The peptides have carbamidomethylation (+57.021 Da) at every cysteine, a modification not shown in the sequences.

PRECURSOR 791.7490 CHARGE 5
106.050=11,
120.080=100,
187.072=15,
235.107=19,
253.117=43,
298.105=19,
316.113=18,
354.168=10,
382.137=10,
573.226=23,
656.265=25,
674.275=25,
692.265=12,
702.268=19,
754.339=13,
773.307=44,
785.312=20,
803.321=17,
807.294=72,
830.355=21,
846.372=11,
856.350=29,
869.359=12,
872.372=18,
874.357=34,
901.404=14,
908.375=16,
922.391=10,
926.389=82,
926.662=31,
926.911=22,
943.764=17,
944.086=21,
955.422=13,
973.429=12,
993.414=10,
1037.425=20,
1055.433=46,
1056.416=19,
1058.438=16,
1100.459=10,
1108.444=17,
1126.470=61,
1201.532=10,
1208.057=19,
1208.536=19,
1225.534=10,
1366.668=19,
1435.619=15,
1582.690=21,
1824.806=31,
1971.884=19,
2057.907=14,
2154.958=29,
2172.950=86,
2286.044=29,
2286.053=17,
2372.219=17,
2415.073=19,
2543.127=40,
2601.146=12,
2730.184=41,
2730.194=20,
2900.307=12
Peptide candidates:
1. DFYHEDHRPTHFLEFSNIEEGEVAEGDREDTFS - 99%
Mods: none
Molecular formula: C173H240N46O62
Calculated monoisotopic mass: 3953.7041 Da
Mass error: +1.1 ppm
Explained intensity: 61%
Precursor neutral mass: 3953.709 Da
Peak labels: 106.050: y1 | 120.080: imm(F) | 187.072: int. EG | 235.107: a2 | 253.117: y2 | 298.105: int. EEG-H2O | 316.113: int. EEG | 354.168: y3 | 382.137: int. HED | 692.265: b5 | 754.339: y6 | 807.294: b6 | 869.359: y7 | 908.375: y8-H2O | 926.389: y8 | 943.764: b23^3 | 1037.425: y9-H2O | 1055.433: y9 | 1100.459: b8 | 1108.444: y10-H2O | 1126.470: y10 | 1208.057: b19^2 | 1225.534: y11 | 1435.619: b11 | 1582.690: b12 | 1824.806: b14 | 1971.884: b15 | 2154.958: b17-H2O | 2172.950: b17 | 2286.044: b18 | 2415.073: b19 | 2601.146: b21 | 2730.184: b22 | 2900.307: b24

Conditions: Recorded for this sample: organism: Hordeum vulgare; strain: Golden Promise; material: embryo; extract: phosphopeptide enrichment (HAMMOC, titania). Proteolysis was carried out with trypsin. Analysis was carried out on TripleTOF 5600.